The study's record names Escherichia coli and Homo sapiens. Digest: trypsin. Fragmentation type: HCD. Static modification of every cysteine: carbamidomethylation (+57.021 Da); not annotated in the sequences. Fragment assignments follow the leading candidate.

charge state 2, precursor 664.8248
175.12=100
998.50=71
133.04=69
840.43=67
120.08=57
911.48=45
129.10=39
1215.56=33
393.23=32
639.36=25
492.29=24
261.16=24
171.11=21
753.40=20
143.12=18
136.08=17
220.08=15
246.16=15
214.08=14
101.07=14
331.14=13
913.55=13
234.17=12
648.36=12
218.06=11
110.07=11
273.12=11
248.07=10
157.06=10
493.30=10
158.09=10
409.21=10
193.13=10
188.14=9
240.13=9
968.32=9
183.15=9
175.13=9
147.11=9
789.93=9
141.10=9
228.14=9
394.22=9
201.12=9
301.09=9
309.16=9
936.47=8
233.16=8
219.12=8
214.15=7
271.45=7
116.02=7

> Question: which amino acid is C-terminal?
R, arginine.

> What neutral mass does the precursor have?
By the relation M = (m/z − 1.00728) × 2, M is 1327.635 Da.

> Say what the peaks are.
* 175.12 = y1
* 246.16 = y2
* 393.23 = y3
* 492.29 = y4
* 639.36 = y5
* 753.40 = y6
* 840.43 = y7
* 911.48 = y8
* 998.50 = y9
* 1215.56 = y11
* 171.11 = b2
* 331.14 = b3
* 158.09 = y1-NH3
* 143.12 = a2
* 218.06 = internal GC
* 220.08 = internal CS-CO
* 248.07 = internal CS
* 273.12 = internal ASN
* 120.08 = immonium F
* 133.04 = immonium C(cam)

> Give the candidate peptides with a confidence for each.
LGCSASNFVFAR
Confidence in the match: 99%

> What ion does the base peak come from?
That peak, m/z 175.12, is y1: the last residue (R), charge 1+.

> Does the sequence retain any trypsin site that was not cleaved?
There are none.